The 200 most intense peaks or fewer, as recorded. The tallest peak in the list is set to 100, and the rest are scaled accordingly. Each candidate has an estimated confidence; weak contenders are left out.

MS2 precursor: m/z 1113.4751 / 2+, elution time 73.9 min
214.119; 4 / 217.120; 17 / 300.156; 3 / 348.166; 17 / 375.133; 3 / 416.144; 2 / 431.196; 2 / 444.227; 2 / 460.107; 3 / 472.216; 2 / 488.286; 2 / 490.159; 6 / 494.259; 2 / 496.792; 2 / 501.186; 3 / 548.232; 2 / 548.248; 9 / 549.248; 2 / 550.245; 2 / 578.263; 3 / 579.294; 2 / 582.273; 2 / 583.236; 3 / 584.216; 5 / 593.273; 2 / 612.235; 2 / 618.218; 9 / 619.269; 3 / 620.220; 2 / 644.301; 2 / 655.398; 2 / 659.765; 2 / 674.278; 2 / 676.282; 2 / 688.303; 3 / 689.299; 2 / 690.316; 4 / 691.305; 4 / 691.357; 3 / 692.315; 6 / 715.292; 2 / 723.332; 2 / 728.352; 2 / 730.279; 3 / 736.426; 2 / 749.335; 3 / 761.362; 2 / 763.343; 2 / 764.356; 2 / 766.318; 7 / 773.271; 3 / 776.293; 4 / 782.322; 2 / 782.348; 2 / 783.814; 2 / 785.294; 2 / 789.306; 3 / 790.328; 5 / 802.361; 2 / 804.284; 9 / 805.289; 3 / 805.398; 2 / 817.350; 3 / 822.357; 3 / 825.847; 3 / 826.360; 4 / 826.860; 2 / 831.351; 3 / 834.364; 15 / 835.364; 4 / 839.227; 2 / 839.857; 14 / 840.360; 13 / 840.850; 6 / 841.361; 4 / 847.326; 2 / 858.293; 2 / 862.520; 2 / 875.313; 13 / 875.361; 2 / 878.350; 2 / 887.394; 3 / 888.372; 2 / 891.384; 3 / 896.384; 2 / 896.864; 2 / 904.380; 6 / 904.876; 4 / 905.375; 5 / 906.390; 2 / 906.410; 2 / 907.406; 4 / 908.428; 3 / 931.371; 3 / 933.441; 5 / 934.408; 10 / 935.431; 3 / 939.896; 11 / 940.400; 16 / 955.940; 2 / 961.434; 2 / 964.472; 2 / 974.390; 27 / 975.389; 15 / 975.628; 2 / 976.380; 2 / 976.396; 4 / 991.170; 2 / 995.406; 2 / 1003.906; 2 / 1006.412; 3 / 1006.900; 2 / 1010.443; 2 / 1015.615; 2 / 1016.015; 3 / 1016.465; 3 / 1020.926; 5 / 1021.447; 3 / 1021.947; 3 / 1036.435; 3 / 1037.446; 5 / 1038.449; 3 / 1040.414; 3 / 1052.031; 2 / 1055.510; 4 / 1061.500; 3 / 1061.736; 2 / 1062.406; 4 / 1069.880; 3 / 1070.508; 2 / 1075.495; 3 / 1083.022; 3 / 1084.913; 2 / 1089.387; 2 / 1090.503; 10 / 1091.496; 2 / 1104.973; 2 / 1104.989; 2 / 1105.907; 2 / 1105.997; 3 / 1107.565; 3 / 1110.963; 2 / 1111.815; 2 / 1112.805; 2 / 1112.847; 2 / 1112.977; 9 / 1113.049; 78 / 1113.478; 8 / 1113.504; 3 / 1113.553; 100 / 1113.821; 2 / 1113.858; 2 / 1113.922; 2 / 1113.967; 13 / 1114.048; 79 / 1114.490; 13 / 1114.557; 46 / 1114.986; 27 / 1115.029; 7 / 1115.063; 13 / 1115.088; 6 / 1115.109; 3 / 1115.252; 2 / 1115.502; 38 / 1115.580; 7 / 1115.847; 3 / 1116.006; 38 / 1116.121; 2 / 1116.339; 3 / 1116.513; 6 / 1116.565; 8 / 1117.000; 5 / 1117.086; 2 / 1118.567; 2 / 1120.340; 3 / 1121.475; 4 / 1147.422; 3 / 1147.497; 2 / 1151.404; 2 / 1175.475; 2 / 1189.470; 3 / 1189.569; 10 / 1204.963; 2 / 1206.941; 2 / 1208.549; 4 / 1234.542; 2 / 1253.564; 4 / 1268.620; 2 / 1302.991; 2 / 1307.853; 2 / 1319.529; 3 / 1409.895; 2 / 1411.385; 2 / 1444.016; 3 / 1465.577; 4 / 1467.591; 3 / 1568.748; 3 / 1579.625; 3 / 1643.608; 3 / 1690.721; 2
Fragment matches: 217.120 = y2+ +PT | 348.166 = y3+ +M | 548.248 = y5+ +EA | 761.362 = y7+ +NV | 908.428 = y8+ +F | 1037.446 = y9+ +E | 375.133 = b3+ +C(cam)DV | 490.159 = b4+ +D | 618.218 = b5+ +Q | 804.284 = b7+ +GE | 875.313 = b8+ +A | 974.390 = b9+ +V | 1189.470 = b11+ +SQ | 1465.577 = b13+ +EF | 1579.625 = b14+ +N | 891.384 = y8-NH3+ | 1147.497 = y10-H2O+ | 1234.542 = y11-H2O+ | 858.293 = b8-NH3+ | 847.326 = a8+ | 1104.973 = precursor-NH3++ | 300.156 = int(EAV) | 431.196 = int(VEAM) | 549.248 = y5+ iso1 | 805.289 = b7+ iso1 | 975.389 = b9+ iso1 | 976.396 = b9+ iso2 | 1038.449 = y9+ iso1
Possible sequences:
  C(cam)DVDQGEAVSQEFNVEAMPT (99%)
Modified residues: carbamidomethylation on C1
Formula: C91H140N24O37S2
Theoretical neutral mass: 2224.9253 Da
Precursor error: +4.7 ppm
Share of listed intensity explained: 15%
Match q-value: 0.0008
Source protein: Thioredoxin (BJG266_LOCUS42777, A0A813ZV56)
Position in protein: 61-80
Measured neutral mass: 2224.936 Da
Order not shown by the fragments: C1-V3, G6-E7, S10-Q11, E16-A17, P19-T20

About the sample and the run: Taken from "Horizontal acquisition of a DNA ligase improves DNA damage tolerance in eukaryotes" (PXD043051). The sample comes from Adineta vaga. Experimental condition: material: whole animal soluble protein extract. Protease for the digest: trypsin. Spectra from timsTOF Pro.